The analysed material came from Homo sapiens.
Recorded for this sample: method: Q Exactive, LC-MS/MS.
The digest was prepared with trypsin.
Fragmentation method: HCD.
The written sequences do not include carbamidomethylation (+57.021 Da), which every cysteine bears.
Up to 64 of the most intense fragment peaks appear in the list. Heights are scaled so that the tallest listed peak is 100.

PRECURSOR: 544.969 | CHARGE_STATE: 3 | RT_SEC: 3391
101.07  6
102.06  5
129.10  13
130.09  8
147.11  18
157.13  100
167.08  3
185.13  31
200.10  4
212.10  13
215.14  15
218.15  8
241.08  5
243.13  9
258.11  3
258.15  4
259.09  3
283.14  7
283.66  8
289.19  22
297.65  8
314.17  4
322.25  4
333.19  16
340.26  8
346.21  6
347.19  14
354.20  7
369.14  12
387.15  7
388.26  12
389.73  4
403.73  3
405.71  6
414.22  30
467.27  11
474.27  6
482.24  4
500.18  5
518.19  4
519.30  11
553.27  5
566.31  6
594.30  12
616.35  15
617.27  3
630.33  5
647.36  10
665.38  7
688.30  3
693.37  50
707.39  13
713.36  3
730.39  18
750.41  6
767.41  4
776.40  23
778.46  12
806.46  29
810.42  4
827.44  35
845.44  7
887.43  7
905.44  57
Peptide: VPRNPELPNAAQAQK - near certain
Modified residues: none | Chemical formula: C70H117N23O22 | Share of listed intensity explained: 43% | Cleavages seen: 9 of 14 | Protein match: SWI/SNF-related matrix-associated actin-dependent regulator of chromatin subfamily A member 5 (SMARCA5, O60264) | Residues: 800-814 | Protein's organism: Homo sapiens | Measured neutral mass: 1631.885 Da | Residues whose order the peaks leave open: P2-N4, P5-E6, A13-Q14
Fragment ions:
693.37  b6
827.44  y8
414.22  y8 2+
806.46  b7
147.11  y1
730.39  y7
616.35  y6
347.19  b6 2+
707.39  int(PRNPEL)
129.10  y1-H2O
778.46  a7
594.30  int(PRNPE)
467.27  b4
130.09  y1-NH3
283.14  int(PNA)
665.38  a6
346.21  y3
405.71  y8-NH3 2+
101.07  imm. Q
474.27  y4
553.27  int(PNAAQA)
102.06  imm. E
810.42  y8-NH3
258.15  y2-NH3
482.24  int(PNAAQ)
767.41  y14 2+
403.73  b7 2+
713.36  y7-NH3